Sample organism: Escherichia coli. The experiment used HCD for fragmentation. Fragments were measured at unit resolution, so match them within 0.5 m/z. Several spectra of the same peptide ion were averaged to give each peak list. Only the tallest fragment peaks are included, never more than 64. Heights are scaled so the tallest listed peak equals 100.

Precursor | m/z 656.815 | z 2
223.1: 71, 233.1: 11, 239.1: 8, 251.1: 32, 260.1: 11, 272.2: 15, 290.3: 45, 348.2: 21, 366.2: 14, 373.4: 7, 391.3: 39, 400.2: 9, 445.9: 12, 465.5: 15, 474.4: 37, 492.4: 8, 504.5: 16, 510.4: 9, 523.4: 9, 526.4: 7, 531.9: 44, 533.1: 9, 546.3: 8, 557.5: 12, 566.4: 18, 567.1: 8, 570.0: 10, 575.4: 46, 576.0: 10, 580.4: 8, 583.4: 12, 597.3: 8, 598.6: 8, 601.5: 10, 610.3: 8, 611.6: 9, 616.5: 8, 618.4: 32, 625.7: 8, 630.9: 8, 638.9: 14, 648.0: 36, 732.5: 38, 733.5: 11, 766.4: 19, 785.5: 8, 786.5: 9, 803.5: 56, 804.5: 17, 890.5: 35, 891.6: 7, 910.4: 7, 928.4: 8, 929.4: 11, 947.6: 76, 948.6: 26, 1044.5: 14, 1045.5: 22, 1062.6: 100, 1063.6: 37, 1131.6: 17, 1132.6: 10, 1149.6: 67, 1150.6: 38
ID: YSDGSANNL(+6.02)THK, 0.99
Mods: a heavy SILAC label on L9
Molecular formula: C48[13C]6H83N17O21
Calculated mass: 1311.6151 Da
Bonds covered: 9 of 11
Protein: Ribonucleoside-diphosphate reductase 1 subunit alpha (nrdA, P00452)
Residues the ladder does not order: T10-K12
Assigned peaks:
ion	m/z
y10+	1062.6
y9+	947.6
a2+	223.1
y11+	1149.6
y7+	803.5
y11++	575.4
y10++	531.9
y11+ iso1	1150.6
y6+	732.5
y9++	474.4
y10+ iso1	1063.6
precursor-H2O++	648.0
y8+	890.5
b2+	251.1
y5+	618.4
y9+ iso1	948.6
b3-H2O+	348.2
y11-H2O+	1131.6
y7+ iso1	804.5
y4+	504.5
y10-H2O+	1044.5
b3+	366.2
y8++	445.9
b2-H2O+	233.1
y6+ iso1	733.5
b9+	928.4
y7-H2O+	785.5
b9-H2O+	910.4
y8+ iso1	891.6